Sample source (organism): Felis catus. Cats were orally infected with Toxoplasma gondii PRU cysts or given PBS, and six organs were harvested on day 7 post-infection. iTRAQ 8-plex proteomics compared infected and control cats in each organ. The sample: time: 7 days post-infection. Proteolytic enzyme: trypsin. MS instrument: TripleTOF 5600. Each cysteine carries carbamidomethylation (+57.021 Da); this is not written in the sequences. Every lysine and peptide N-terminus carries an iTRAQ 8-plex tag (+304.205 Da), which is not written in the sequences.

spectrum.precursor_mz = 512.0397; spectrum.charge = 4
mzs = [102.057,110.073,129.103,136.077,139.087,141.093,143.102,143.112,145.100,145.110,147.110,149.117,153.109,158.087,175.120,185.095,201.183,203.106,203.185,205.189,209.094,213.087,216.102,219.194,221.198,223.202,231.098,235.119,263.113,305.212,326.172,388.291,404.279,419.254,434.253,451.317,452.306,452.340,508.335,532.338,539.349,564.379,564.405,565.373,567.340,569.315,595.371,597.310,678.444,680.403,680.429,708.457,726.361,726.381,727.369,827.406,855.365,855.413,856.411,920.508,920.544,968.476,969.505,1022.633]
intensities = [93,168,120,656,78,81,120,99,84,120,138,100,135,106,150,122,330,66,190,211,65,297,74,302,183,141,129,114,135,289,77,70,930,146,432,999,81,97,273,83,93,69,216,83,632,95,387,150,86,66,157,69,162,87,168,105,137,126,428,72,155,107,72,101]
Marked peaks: 136.077 is immonium Y, 305.212 is tag ion, 326.172 is internal PDL, 404.279 is b1, 451.317 is y1, 508.335 is y2, 539.349 is a2, 567.340 is b2, 595.371 is y3, 680.429 is b3, 708.457 is y4, 920.544 is y6
Suggested sequence: VYITESQPDLSGK (prob. 99%)
Molecular formula: C77[13C]14H149N21[15N]2O29
Error: -0.2 ppm
Matched intensity: 40%
Cleavages seen: 8 of 12
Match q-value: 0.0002
Measured neutral mass: 2044.130 Da